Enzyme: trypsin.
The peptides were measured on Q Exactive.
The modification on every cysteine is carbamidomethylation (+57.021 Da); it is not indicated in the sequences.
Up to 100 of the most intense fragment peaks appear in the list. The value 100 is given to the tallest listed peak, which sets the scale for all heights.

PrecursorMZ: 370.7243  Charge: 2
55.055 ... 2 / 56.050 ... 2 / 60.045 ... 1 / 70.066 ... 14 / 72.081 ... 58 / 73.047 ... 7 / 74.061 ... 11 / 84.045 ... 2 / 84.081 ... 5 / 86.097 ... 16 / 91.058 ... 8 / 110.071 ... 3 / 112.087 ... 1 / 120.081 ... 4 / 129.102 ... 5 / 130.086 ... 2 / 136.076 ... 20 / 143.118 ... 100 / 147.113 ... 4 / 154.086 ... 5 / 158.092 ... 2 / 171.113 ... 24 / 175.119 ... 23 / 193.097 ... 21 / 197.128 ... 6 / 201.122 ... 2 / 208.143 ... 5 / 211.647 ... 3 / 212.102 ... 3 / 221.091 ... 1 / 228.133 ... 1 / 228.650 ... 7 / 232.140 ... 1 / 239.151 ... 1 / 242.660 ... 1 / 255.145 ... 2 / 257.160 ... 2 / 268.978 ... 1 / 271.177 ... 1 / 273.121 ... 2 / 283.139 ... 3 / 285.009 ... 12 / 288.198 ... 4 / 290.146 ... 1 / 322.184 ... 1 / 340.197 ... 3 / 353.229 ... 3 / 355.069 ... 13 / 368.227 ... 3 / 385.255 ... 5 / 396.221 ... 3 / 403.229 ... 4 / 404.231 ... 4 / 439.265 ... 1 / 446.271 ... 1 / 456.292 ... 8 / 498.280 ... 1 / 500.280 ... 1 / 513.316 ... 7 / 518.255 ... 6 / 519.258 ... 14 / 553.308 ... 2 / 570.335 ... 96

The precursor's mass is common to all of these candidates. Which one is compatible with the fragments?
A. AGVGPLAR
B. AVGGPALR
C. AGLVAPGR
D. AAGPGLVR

B, peptide AVGGPALR. b and y ion matches: 6 for A, 8 for B, 2 for C and 2 for D.

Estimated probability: 98%
Fragment annotation:
immonium P: 70.07
immonium V: 72.08
immonium L/I: 86.10
immonium R-17: 112.09
a2: 143.12
y1-17: 158.09
b2: 171.11
y1: 175.12
int(GGP): 212.10
b3: 228.13
y4^2+: 228.65
y5^2+: 257.16
y2-17: 271.18
int(GGPA): 283.14
y4-17: 439.27
y4: 456.29
y5: 513.32
y6-17: 553.31
y6: 570.34